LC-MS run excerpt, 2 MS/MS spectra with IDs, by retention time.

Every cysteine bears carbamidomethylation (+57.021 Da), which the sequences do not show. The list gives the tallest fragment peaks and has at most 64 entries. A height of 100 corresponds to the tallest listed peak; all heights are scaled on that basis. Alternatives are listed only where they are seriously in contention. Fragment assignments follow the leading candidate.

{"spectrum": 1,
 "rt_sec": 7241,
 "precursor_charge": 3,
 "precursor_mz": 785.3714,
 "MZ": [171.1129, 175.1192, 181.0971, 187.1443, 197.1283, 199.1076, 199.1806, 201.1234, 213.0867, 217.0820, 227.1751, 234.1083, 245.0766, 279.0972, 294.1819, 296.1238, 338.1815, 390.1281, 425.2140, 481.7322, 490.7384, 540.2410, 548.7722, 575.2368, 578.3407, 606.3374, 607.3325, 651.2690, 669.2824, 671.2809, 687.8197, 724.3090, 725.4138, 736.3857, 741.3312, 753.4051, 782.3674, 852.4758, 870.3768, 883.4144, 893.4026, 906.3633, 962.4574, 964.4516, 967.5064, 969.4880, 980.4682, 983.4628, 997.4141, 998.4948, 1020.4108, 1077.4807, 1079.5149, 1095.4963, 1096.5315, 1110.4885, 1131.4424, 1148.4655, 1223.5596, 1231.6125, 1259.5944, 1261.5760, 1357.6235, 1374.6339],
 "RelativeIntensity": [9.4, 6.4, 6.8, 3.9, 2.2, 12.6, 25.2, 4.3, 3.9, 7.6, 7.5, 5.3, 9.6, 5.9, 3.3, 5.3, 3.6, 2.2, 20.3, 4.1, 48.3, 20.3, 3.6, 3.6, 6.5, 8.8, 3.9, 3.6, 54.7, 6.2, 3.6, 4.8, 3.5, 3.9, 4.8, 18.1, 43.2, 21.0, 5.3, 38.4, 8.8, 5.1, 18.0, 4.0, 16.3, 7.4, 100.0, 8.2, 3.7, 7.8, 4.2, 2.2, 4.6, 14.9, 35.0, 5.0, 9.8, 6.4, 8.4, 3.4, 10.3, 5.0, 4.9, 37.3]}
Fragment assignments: int(PT-CO) = 171.1129, y1 = 175.1192, int(PT-H2O) = 181.0971, int(PT) = 199.1076, a2 = 199.1806, int(DP) = 213.0867, int(DE-CO) = 217.0820, b2 = 227.1751, int(DE) = 245.0766, int(YD) = 279.0972, y2 = 338.1815, y3 = 425.2140, y8-H2O²⁺ = 481.7322, y8²⁺ = 490.7384, y4 = 540.2410, b9²⁺ = 548.7722, a5 = 578.3407, b5 = 606.3374, y5-H2O = 651.2690, y5 = 669.2824, b11²⁺ = 687.8197, a6 = 725.4138, b6-NH3 = 736.3857, b6 = 753.4051, y6 = 782.3674, b7 = 852.4758, y7 = 883.4144, y8-H2O = 962.4574, b8 = 967.5064, y8 = 980.4682, y9-H2O = 1077.4807, b9-NH3 = 1079.5149, y9 = 1095.4963, b9 = 1096.5315, a10 = 1231.6125, b10 = 1259.5944, b11 = 1374.6339
Candidate peptides:
  LIQNHFVDEYDPTIEDSYR | 99%
Precursor mass error: +2.6 ppm | Intensity explained: 82%

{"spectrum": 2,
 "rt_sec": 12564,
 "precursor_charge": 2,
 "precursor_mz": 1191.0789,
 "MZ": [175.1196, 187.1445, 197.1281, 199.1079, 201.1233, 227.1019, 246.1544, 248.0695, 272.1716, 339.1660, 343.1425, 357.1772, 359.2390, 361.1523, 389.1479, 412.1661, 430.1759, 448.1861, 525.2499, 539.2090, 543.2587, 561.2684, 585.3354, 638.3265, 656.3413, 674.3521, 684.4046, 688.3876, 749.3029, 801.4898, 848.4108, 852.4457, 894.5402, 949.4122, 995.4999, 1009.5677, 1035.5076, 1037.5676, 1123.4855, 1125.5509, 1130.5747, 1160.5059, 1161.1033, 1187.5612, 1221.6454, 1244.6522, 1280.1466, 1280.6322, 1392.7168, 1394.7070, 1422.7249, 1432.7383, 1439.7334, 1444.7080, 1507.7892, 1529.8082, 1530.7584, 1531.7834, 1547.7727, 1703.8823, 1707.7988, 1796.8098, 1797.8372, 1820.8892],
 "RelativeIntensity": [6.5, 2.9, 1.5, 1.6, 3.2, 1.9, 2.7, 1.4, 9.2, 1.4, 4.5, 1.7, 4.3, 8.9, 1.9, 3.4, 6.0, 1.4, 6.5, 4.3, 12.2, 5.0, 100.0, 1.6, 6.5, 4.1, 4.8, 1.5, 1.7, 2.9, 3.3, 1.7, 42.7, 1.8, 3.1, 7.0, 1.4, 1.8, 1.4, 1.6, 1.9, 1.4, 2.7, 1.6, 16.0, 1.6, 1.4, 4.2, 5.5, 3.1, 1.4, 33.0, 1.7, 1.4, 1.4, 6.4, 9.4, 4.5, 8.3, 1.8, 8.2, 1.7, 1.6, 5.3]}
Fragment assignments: y1 = 175.1196, int(VP) = 197.1281, int(PE-CO) = 199.1079, b2 = 201.1233, int(PE) = 227.1019, y2 = 246.1544, int(CS) = 248.0695, b3-H2O = 343.1425, y3 = 359.2390, b3 = 361.1523, int(LCD) = 389.1479, b4-H2O = 430.1759, b4 = 448.1861, int(PNPDD) = 539.2090, b5-H2O = 543.2587, b5 = 561.2684, y5 = 585.3354, b6-H2O = 656.3413, b6 = 674.3521, y6 = 684.4046, y8 = 894.5402, b8 = 949.4122, y9 = 1009.5677, b10 = 1160.5059, y11 = 1221.6454, y13 = 1432.7383, y14-NH3 = 1530.7584, y14 = 1547.7727, y15 = 1707.7988, b16 = 1796.8098, y16 = 1820.8892
Candidate peptides:
  SICSLLCDPNPDDPLVPEIAR | 99%
Precursor mass error: +1.2 ppm | Intensity explained: 78%

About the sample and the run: The material is from Homo sapiens. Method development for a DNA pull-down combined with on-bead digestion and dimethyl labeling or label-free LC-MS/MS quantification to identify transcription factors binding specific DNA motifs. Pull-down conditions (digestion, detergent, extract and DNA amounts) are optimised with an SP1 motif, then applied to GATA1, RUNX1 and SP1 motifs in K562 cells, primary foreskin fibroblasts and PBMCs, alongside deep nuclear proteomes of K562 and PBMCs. Sample conditions: material: peripheral blood mononuclear cell nuclear extract; treatment: none (nuclear proteome); extract: nuclear extract, FASP digest; method: label-free, SAX fractionation; fraction: SAX pH 3. The fragmentation method was HCD.